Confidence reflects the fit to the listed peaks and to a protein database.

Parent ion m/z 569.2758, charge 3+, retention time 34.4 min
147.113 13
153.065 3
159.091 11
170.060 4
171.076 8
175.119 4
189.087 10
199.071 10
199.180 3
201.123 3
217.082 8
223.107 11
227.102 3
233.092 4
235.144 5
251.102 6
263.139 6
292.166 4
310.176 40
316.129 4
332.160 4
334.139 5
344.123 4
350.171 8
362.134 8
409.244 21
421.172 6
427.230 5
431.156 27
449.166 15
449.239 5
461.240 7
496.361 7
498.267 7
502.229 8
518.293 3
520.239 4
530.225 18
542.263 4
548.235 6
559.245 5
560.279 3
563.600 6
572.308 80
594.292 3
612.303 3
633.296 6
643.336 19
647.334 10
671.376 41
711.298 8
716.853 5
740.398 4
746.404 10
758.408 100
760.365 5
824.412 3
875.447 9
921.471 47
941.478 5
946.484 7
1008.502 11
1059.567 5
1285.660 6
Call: WSM(+15.99)PELAEVEENKK
Assignment confidence: good, 90%
Other contenders: none
Mods: oxidation on M3
Cleavages seen: 10 of 13
Source protein: Chromodomain-helicase-DNA-binding protein 4 (CHD4, Q14839)
Order not shown by the fragments: P4-E5, E11-K13
Fragment ions:
147.113 13 y1
153.065 3 ?
159.091 11 immonium W
170.060 4 ?
171.076 8 ?
175.119 4 ?
189.087 10 ?
199.071 10 ?
199.180 3 ?
201.123 3 ?
217.082 8 ?
223.107 11 ?
227.102 3 ?
233.092 4 ?
235.144 5 ?
251.102 6 ?
263.139 6 ?
292.166 4 ?
310.176 40 ?
316.129 4 ?
332.160 4 ?
334.139 5 ?
344.123 4 ?
350.171 8 ?
362.134 8 ?
409.244 21 ?
421.172 6 ?
427.230 5 ?
431.156 27 ?
449.166 15 ?
449.239 5 ?
461.240 7 ?
496.361 7 ?
498.267 7 ?
502.229 8 ?
518.293 3 y4
520.239 4 ?
530.225 18 ?
542.263 4 ?
548.235 6 ?
559.245 5 ?
560.279 3 ?
563.600 6 prec-NH3+++
572.308 80 ?
594.292 3 ?
612.303 3 ?
633.296 6 ?
643.336 19 y11++
647.334 10 y5
671.376 41 ?
711.298 8 ?
716.853 5 y12++
740.398 4 ?
746.404 10 y6
758.408 100 ?
760.365 5 y13++
824.412 3 ?
875.447 9 y7
921.471 47 ?
941.478 5 ?
946.484 7 y8
1008.502 11 ?
1059.567 5 y9
1285.660 6 y11
Probable second peptide in the scan: ESYSVYVYK/2 at m/z 569.28, with b2 217.08, y2 310.18, y3 409.24, y4 572.31, y5 671.38, y6 758.41, y7 921.47, y8 1008.50

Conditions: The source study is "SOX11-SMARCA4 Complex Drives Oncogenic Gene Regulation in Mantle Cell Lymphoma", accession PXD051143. Sample from Homo sapiens. Proteins were digested with trypsin. Measured on Orbitrap Fusion Lumos (HCD).